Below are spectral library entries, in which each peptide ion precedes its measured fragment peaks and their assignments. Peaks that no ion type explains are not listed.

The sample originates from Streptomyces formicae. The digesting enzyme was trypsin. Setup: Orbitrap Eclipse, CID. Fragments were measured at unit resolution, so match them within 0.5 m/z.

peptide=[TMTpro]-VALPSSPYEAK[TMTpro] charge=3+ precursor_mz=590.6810
  404.30 7% b1
  421.22 15% b6-18^2+
  447.25 12% a2 or y5-18^2+
  451.31 91% y1
  452.34 8% y1 M+1
  456.27 96% y5^2+
  469.92 11% b7-18^2+
  475.33 30% b2
  478.77 5% b7^2+
  499.73 15% y6^2+
  522.37 100% y2
  523.33 23% y2 M+1
  560.23 31% b8^2+
  615.85 9% b9-18^2+
  624.84 92% b9^2+
  651.40 36% y3
  660.33 67% b10^2+
  772.47 9% b5
  841.50 7% b6-18
  859.49 71% b6
  860.48 23% b6 M+1
  911.50 14% y5
Match confidence: high

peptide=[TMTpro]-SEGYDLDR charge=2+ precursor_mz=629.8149
  403.26 63% y3
  518.24 5% y4
  521.28 16% b2
  620.84 67% precursor-18^2+
  738.33 18% y6
  741.44 6% b4
  856.45 100% b5
  969.61 10% b6
  1084.53 70% b7
  1085.55 9% b7 M+1
Match confidence: high

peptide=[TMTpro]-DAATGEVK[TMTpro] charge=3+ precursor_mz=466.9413
  275.69 6% y2^2+
  368.70 3% y4^2+
  416.19 10% b6-18^2+
  425.18 29% b6^2+
  451.33 100% y1
  452.37 10% y1 M+1
  474.75 14% b7^2+
  550.38 14% y2
  551.29 3% y2 M+1
  562.34 7% b3
  663.38 9% b4
  849.46 17% b6
  850.40 5% b6 M+1
Match confidence: high

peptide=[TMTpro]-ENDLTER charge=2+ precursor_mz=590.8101
  286.15 29% y2-18
  434.21 7% b1
  518.35 69% y4
  581.83 100% precursor-18^2+
  663.40 64% b3
  747.35 8% y6
  776.46 10% b4
  877.44 10% b5
  1006.53 28% b6
Match confidence: high

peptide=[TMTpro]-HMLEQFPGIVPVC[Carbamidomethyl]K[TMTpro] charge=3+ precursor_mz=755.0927
  404.31 17% y4^2+
  451.29 4% y1
  453.74 2% y5^2+
  472.24 4% b5^2+
  545.82 10% b6^2+
  587.38 11% y8^2+
  611.33 7% y2
  622.89 4% b8^2+
  679.37 26% b9^2+
  710.46 3% y3
  729.07 100% b10^2+
  807.48 58% y4
  808.45 13% y4 M+1
  826.95 3% b12^2+
  906.60 11% y5
  907.49 4% y5 M+1
  1090.56 12% b6
  1091.51 4% b6 M+1
  1173.70 5% y8
  1456.73 8% b10
  1457.76 4% b10 M+1
Match confidence: high